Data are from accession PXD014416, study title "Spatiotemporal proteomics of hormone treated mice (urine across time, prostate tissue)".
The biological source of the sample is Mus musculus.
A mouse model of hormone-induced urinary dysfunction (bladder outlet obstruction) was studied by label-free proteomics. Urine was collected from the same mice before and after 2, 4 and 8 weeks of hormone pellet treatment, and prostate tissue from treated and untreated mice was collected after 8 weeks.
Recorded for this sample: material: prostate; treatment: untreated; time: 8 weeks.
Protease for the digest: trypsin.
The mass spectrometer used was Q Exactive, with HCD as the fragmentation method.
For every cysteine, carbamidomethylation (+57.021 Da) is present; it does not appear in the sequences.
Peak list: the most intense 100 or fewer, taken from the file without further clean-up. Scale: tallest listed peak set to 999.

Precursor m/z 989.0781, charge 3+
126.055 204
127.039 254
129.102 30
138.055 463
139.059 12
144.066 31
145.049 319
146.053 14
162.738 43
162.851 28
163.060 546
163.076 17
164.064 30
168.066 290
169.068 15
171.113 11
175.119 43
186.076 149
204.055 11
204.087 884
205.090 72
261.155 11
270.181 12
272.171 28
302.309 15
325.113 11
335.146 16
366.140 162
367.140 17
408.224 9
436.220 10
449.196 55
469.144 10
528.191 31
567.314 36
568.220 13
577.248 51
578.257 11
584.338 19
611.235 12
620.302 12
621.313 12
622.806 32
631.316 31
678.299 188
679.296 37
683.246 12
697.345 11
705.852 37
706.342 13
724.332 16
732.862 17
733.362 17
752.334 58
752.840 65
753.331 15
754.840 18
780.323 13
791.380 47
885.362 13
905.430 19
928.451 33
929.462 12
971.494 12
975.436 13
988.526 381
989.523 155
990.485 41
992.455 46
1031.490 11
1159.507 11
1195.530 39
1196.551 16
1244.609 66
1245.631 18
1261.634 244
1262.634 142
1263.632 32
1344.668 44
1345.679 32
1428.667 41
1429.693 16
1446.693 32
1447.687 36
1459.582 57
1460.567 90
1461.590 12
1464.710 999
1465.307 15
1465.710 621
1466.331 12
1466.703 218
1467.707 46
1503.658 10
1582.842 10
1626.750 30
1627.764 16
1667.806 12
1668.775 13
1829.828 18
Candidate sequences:
* GLVSN[+1702.5813]ITQNCR with an M+1 precursor (prob. 90%)
Chemical formula: C114H194N20O68S
Matched intensity: 62%
Cleavages seen: 9 of 10
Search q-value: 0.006
Protein: Mucin-2 (Fcgbpl1, E9PVG8)
Peak labels: y1+ +R = 175.119; y2+ +C = 335.146; y3+ +N = 449.196; y4+ +Q = 577.248; y5+ +T = 678.299; y6+ +I = 791.380; y7+ +N = 905.430; y8+ +S = 992.455; b2+ +GL = 171.113; b3+ +V = 270.181; b6+ +SNI = 584.338; y8-NH3+ = 975.436; b6-NH3+ = 567.314; oxonium HexNAc fragment = 138.055; oxonium HexNAc fragment = 144.066; oxonium HexNAc-2H2O = 168.066; oxonium HexNAc-H2O = 186.076; oxonium HexNAc = 204.087; oxonium HexHexNAc = 366.140; oxonium Hex2HexNAc = 528.191; Y0++ = 631.316; Y1++ = 732.862; Y0+ = 1261.634; Y1+ = 1464.710; Y2+ = 1667.806; Y3+ = 1829.828; oxonium HexNAc fragment isotope = 139.059; oxonium HexNAc-2H2O isotope = 169.068; oxonium HexNAc isotope = 205.090; oxonium HexHexNAc isotope = 367.140; y4+ isotope = 578.257; y5+ isotope = 679.296; Y1++ isotope = 733.362; Y0+ isotope = 1262.634; Y0+ 2nd isotope = 1263.632; Y1+ isotope = 1465.710; Y1+ 2nd isotope = 1466.703; Y1+ 3rd isotope = 1467.707